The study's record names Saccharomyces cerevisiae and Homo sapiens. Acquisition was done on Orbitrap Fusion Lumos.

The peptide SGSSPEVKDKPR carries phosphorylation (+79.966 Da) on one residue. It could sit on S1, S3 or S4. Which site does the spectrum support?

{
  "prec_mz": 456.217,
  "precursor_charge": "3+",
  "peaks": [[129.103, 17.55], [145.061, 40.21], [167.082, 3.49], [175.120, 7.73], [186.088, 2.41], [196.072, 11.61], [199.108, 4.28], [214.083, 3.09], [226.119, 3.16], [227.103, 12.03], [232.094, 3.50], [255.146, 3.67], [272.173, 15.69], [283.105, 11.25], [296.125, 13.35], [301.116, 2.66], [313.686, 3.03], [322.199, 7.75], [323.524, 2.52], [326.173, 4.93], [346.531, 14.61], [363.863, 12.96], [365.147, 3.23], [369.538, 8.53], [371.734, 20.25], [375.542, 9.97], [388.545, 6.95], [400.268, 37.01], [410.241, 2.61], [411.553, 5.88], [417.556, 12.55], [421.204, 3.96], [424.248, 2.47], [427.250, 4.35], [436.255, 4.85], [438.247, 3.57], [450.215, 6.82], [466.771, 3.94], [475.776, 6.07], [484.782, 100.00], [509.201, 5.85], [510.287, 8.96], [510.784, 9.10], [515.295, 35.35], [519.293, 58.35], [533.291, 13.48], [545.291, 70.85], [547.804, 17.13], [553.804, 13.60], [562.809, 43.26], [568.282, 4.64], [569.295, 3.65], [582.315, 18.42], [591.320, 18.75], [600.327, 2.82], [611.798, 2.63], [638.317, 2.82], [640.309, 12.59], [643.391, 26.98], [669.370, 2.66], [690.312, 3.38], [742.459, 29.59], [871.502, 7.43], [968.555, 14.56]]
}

The site is S4, that is, SGSS(+79.97)PEVKDKPR. The evidence from b3+ at 232.094 and y9++ at 568.282 fits S4 and not S3. A fit to b2+ at 145.061, y9++ at 568.282 and y11++ at 640.309 is obtained with S4 and not with S1.

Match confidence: confident, 99%
Peak assignments:
- b2+, 145.06
- y1+, 175.12
- int. PE-CO, 199.11
- b3-H2O+, 214.08
- int. PE, 227.10
- b3+, 232.09
- y2-NH3+, 255.15
- y2+, 272.17
- b4-H3PO4+, 301.12
- y5-NH3++, 313.69
- y5++, 322.20
- int. PEV, 326.17
- y6++, 371.73
- y3+, 400.27
- y7-H2O++, 427.25
- y7++, 436.26
- prec-H2O+++, 450.22
- y8-H2O++, 475.78
- y8++, 484.78
- y4+, 515.30
- y9-H3PO4++, 519.29
- y10-H3PO4++, 562.81
- y9++, 568.28
- int. PEVKD, 569.30
- y11-H3PO4++, 591.32
- y10++, 611.80
- y11++, 640.31
- y5+, 643.39
- y6+, 742.46
- y7+, 871.50
- y8+, 968.56